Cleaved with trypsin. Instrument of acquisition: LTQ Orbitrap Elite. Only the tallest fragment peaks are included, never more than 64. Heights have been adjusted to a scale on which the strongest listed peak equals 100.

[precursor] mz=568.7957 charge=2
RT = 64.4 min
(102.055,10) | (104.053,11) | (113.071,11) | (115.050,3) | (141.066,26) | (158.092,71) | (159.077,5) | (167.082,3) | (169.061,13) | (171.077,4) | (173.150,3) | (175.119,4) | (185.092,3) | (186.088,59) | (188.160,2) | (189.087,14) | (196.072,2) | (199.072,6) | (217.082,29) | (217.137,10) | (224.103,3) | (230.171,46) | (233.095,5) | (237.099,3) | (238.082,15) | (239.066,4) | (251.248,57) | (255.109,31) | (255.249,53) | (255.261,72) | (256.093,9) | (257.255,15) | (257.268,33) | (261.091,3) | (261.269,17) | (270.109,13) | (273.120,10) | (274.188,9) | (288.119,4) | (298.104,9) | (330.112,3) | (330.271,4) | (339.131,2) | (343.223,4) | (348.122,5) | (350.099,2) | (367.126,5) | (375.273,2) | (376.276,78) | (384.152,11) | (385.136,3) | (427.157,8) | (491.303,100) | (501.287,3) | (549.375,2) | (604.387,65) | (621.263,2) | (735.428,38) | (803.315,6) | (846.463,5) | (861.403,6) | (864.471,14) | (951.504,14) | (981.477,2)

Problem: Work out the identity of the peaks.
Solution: y(1)+ at 376.28 | y(2)+ at 491.30 | y(3)+ at 604.39 | y(4)+ at 735.43 | y(5)+ at 864.47 | y(6)+ at 951.50 | b(2)+ at 186.09 | b(3)+ at 273.12 | y(5)-H2O+ at 846.46 | b(2)-NH3+ at 169.06 | b(3)-H2O+ at 255.11 | b(3)-NH3+ at 256.09 | b(4)-H2O+ at 384.15 | b(4)-NH3+ at 385.14 | a(2)+ at 158.09 | internal AS-H2O at 141.07 | internal AS at 159.08 | internal SE-CO at 189.09 | internal SE-H2O at 199.07 | internal SE at 217.08 | internal EM-CO at 233.10 | internal EM at 261.09 | internal ASE-H2O at 270.11 | internal ASE at 288.12 | internal SEM-H2O at 330.11 | internal SEM at 348.12 | imm(E) at 102.06 | imm(M) at 104.05 | cleaved tag at 230.17

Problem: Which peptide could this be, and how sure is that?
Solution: NASEMIDK[TMT6plex]
P(correct): 99%
Close rivals: none found